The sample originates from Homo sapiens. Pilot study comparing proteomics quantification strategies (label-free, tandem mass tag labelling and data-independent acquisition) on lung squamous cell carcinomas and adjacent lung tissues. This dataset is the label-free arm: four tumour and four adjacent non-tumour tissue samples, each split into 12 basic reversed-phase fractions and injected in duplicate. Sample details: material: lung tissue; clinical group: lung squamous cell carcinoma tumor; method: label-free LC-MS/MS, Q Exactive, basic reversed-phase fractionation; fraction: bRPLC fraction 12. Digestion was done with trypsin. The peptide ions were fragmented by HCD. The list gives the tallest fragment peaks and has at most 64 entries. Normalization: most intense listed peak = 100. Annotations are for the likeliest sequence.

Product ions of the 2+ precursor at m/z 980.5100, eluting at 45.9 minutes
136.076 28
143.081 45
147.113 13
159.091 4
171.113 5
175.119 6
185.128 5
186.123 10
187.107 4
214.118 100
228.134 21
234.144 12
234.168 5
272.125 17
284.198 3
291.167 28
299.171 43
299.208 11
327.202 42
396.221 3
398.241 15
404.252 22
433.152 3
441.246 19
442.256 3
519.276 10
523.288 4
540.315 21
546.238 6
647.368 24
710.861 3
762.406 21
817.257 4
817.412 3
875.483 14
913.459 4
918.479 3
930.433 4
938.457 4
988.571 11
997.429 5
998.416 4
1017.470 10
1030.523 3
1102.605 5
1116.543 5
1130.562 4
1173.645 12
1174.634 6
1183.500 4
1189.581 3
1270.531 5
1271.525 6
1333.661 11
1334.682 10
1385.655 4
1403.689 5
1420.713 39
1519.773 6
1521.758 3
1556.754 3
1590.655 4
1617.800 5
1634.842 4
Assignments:
y1 +K	147.11
y2 +S	234.14
y3 +G	291.17
y4 +I	404.25
y5 +D	519.28
y6 +K	647.37
y7 +D	762.41
y8 +L	875.48
y9 +L	988.57
y10 +N	1102.61
y11 +A	1173.65
y12 +C[Carbamidomethyl]	1333.66
y13 +S	1420.71
y13^2+	710.86
y14 +V	1519.77
y15^2+ +N	817.41
b1 +[Carbamyl]-V	143.08
b2 +A	214.12
b3 +L	327.20
b4 +N	441.25
b5 +V	540.32
b14	1556.75
y13-NH3	1403.69
b5-NH3	523.29
a2	186.12
a3	299.21
internal IG	171.11
internal AL	185.13
internal VS	187.11
internal LN	228.13
internal ALN	299.17
internal ALNV	398.24
internal SC[Carbamidomethyl]AN	433.15
Candidates:
1. [Carbamyl]-VALNVSC[Carbamidomethyl]ANLLDKDIGSK	high
Mods: carbamylation on the N-terminus and carbamidomethylation on C7; Calculated mass: 1959.0095 Da; Matched intensity: 77%; Cleavages seen: 17 of 17; Protein match: Copine-3 (CPNE3, O75131); Measured neutral mass: 1959.005 Da; Residues the ladder does not order: none